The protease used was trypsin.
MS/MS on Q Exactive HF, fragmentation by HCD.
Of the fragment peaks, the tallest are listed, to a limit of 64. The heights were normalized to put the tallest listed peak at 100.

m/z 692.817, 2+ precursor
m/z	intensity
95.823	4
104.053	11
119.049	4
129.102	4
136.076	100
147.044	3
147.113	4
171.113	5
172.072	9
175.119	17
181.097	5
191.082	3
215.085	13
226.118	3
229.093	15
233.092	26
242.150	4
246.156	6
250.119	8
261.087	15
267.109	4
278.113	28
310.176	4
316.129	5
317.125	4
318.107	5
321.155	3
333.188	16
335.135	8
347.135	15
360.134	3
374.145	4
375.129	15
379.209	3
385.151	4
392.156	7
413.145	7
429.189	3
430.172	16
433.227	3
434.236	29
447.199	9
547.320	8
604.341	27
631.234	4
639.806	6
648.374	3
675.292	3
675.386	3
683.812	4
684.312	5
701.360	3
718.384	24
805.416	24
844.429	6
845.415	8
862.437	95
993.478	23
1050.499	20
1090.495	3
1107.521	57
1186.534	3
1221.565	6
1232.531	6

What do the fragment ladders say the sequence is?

Precursor: m/z 692.817; charge: 2+; neutral mass: 1383.619 Da.

y ions: C-terminus first, starting mass water plus a proton (19.018):
y1 175.119: +156.101 = R
y2 246.156: +71.037 = A
y3 333.188: +87.032 = S
y4 434.236: +101.048 = T
y5 547.320: +113.084 = L/I
y6 604.341: +57.021 = G
y7 718.384: +114.043 = N
y8 805.416: +87.032 = S
y9 862.437: +57.021 = G
y10 993.478: +131.041 = M
y11 1050.499: +57.021 = G
y12 1107.521: +57.022 = G
y13 1221.565: +114.044 = N
Remainder from the last y ion to MH+: 163.06 = Y

Reading the b ions from the N-terminus, with a proton (1.007) as the start:
b2 278.113: +277.106 = tentatively N + Y, order unknown
b3 335.135: +57.022 = G
b4 392.156: +57.021 = G

Peptide: YNGGMGSNGLTSAR | calculated mass: 1383.620 Da. The mass differences alone cannot distinguish L from I.

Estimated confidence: 0.99
Peak assignments: y1+ at 175.12, y2+ at 246.16, y3+ at 333.19, y4+ at 434.24, y5+ at 547.32, y6+ at 604.34, y7+ at 718.38, y8+ at 805.42, y9+ at 862.44, y10+ at 993.48, y11+ at 1050.50, y12+ at 1107.52, y13+ at 1221.57, b2+ at 278.11, b3+ at 335.14, b4+ at 392.16, y7-NH3+ at 701.36, y9-H2O+ at 844.43, y9-NH3+ at 845.42, y12-NH3+ at 1090.50, b2-NH3+ at 261.09, b3-H2O+ at 317.13, b3-NH3+ at 318.11, b4-H2O+ at 374.15, b4-NH3+ at 375.13, a2+ at 250.12, parent-H2O++ at 683.81, internal-GL at 171.11, internal-NG at 172.07, internal-NGG at 229.09, internal-NGGM at 360.13, imm. M at 104.05, imm. Y at 136.08, parent-H2O++ isotope at 684.31